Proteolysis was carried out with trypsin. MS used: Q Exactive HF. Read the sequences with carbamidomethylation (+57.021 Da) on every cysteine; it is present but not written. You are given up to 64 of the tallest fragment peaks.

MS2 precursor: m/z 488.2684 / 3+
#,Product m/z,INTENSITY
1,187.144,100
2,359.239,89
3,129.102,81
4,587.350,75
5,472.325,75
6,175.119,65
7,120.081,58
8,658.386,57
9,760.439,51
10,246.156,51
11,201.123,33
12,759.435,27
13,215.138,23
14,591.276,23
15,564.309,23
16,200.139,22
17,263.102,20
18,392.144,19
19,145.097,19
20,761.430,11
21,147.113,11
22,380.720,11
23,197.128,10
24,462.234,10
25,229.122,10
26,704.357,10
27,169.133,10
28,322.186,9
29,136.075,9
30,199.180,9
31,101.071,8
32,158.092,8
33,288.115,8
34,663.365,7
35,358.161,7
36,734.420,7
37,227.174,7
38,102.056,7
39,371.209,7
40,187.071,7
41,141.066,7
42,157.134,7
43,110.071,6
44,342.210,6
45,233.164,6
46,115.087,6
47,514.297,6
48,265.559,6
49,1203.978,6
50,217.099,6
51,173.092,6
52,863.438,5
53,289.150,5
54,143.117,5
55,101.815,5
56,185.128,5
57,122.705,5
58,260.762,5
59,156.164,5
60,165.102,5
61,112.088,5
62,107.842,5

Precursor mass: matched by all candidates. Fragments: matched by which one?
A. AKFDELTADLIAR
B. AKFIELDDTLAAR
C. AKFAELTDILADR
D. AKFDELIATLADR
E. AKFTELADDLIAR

Choose A, AKFDELTADLIAR. Tally of matched b and y ions: 11 for A, 3 for B, 4 for C, 6 for D and 8 for E.

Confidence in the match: 99%
Explained peaks: y1 +R (175.119), y2 +A (246.156), y3 +I (359.239), y4 +L (472.325), y5 +D (587.350), y6 +A (658.386), y7 +T (759.435), b2 +AK (200.139), b4 +FD (462.234), b5 +E (591.276), b6 +L (704.357), y1-NH3 (158.092), y3-NH3 (342.210), b3-H2O^2 (165.102), int(TA-CO) (145.097), int(IA-CO) (157.134), int(TA) (173.092), int(IA) (185.128), int(AD) (187.071), int(LT-CO) (187.144), int(LT-H2O) (197.128), int(LI-CO) (199.180), int(LT) (215.138), int(LI) (227.174), int(FD) (263.102), int(DEL) (358.161), int(FDE) (392.144), imm(E) (102.056), imm(R-NH3) (112.088), imm(F) (120.081)